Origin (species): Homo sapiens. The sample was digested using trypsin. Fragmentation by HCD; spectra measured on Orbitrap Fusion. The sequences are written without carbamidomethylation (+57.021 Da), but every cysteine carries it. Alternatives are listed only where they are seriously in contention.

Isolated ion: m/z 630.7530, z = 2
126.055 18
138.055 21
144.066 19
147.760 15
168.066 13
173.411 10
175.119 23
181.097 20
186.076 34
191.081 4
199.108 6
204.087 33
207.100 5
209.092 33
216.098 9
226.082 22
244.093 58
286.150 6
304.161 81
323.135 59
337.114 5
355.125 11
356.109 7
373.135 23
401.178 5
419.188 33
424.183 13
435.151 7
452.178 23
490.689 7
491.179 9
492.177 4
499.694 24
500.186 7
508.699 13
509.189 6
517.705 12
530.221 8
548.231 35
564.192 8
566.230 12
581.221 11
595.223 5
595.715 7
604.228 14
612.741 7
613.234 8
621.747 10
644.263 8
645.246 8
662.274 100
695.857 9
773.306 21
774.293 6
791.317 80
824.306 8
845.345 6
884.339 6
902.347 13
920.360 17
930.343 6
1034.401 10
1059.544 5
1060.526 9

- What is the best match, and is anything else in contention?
  EPNEENEDER
ID confidence: 0.99
Runners-up: none

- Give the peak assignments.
  662.274 → y5
304.161 → y2
791.317 → y6
323.135 → b3-H2O
244.093 → int(NE)
548.231 → y4
209.092 → b2-H2O
419.188 → y3
452.178 → b4-H2O
175.119 → y1
373.135 → int(NEE)
226.082 → int(NE-H2O)
773.306 → y6-H2O
920.360 → y7
902.347 → y7-H2O
508.699 → y8-H2O 2+
566.230 → y9 2+
517.705 → y8 2+
581.221 → b5-H2O
355.125 → int(NEE-H2O)
621.747 → parent-H2O 2+
1034.401 → y8
216.098 → int(NE-CO)
824.306 → b7-H2O
644.263 → y5-H2O
530.221 → y4-H2O
645.246 → y5-NH3
286.150 → y2-H2O
774.293 → y6-NH3
509.189 → y8-NH3 2+
199.108 → a2
401.178 → y3-H2O

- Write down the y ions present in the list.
  y1, y2, y3, y4, y5, y6, y7, y8 and y9.

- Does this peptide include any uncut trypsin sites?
  The peptide contains none.

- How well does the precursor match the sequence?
  m/z (calc) = 630.7524; error = +1.0 ppm.